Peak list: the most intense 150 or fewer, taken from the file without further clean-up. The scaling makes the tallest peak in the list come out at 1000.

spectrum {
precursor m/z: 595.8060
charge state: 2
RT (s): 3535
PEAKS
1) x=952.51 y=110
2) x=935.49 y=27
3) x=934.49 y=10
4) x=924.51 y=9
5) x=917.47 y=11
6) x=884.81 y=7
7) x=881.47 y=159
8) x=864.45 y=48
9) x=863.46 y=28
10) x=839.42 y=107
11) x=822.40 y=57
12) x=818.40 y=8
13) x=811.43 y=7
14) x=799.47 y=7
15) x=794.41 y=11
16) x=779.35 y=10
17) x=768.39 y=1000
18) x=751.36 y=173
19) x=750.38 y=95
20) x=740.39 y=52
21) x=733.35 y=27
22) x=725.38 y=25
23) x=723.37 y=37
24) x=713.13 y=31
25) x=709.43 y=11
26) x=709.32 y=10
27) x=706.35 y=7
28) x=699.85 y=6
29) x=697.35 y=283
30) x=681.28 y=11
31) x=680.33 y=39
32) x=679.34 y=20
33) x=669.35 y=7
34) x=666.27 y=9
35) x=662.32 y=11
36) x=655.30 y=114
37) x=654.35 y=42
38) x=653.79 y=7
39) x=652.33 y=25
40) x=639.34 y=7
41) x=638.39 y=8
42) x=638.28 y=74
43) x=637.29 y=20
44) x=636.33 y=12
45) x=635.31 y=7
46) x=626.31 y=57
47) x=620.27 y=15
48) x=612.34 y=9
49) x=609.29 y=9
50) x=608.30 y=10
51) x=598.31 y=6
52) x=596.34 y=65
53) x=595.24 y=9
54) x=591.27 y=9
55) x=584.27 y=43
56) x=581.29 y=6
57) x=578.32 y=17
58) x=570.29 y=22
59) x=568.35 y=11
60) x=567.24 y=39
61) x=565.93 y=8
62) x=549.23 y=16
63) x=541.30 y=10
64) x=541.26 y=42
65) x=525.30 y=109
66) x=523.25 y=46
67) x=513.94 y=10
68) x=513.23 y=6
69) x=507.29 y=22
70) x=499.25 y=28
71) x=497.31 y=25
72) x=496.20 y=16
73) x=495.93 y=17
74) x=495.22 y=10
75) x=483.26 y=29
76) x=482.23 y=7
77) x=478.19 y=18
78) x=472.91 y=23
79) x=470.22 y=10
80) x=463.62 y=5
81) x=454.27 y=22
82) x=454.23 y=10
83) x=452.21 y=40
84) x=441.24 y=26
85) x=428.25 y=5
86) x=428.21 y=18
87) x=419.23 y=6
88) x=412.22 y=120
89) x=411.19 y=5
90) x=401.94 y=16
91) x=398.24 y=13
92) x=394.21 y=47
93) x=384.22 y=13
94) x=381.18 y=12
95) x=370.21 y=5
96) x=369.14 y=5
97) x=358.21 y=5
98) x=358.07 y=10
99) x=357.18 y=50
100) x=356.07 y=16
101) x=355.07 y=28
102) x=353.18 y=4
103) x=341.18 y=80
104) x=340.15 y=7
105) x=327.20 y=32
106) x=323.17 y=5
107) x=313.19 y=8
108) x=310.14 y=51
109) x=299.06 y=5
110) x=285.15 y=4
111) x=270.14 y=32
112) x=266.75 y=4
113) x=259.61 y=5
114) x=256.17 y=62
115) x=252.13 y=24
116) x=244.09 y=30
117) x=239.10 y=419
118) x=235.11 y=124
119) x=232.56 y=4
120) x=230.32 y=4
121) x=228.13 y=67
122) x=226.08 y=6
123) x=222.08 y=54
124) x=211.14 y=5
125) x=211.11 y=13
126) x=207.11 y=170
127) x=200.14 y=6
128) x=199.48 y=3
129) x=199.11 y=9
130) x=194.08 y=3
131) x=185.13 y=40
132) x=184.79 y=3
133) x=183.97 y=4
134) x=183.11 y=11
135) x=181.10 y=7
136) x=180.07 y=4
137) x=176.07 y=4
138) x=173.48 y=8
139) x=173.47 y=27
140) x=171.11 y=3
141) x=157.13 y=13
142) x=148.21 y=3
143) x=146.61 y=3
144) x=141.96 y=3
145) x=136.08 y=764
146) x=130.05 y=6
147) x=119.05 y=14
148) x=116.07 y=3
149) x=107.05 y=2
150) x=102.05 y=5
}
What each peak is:
mz,ion
102.05,imm(E)
136.08,imm(Y)
157.13,int AI-CO
171.11,int PT-CO
181.10,int PT-H2O
185.13,int AI
199.11,int PT
200.14,a2
207.11,int AY-CO
211.11,b2-NH3
226.08,int NE-H2O
228.13,b2
235.11,int AY
239.10,y2
244.09,int NE
252.13,int PTA-H2O
256.17,int AAI
270.14,int PTA
310.14,y3
327.20,int AAAI
340.15,b3-NH3
341.18,int PTAA
357.18,b3
412.22,int PTAAA
419.23,int AIAY
454.23,b4
525.30,int PTAAAI
608.30,b6-H2O
609.29,b6-NH3
626.31,b6
636.33,y7
669.35,a7
679.34,b7-H2O
680.33,b7-NH3
697.35,b7
740.39,a8
750.38,b8-H2O
751.36,b8-NH3
768.39,b8
863.46,b9-H2O
864.45,b9-NH3
881.47,b9
924.51,a10
934.49,b10-H2O
935.49,b10-NH3
952.51,b10
Candidate: INEPTAAAIAYG
Match confidence: leaning
Runners-up: INEPTAAALAYG (doubtful)
I/L variants: identical fragment masses.
Measured neutral mass: 1189.597 Da

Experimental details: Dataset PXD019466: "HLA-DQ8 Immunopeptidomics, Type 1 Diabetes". The origin of the sample is Homo sapiens. Recorded for this sample: material: B lymphoblastoid cells (EBV-transformed), HLA-DQ8 immunopurified peptides; extract: anti-HLA-DQ immunoaffinity, acid elution. These peptides were analyzed without prior protease digestion. For these measurements the instrument was Orbitrap Fusion.